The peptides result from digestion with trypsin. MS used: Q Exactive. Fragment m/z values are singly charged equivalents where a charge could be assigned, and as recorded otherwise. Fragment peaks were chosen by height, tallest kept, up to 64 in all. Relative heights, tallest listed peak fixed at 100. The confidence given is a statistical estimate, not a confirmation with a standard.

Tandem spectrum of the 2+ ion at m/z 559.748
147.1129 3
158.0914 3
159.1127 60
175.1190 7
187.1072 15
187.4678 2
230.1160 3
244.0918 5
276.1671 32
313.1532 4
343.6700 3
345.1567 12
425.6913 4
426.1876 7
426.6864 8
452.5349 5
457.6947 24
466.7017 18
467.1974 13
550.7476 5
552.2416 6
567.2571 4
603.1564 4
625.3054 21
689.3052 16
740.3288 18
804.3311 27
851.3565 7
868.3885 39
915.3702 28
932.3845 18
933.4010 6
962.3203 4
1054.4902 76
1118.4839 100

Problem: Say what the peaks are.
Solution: y1-NH3 (158.0914), a2 (159.1127), y1 (175.1190), b2 (187.1072), int QD (244.0918), y2 (276.1671), y5^2 (345.1567), y7-H2O^2 (457.6947), y7^2 (466.7017), precursor-H2O^2 (550.7476), y4 (552.2416), b5 (567.2571), y5-CH4SO (625.3054), y5 (689.3052), y6-CH4SO (740.3288), y6 (804.3311), y7-CH4SO (868.3885), y7-NH3 (915.3702), y7 (932.3845), precursor (1118.4839)

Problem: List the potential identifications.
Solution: SVQDHM[Oxidation]ETR, 0.99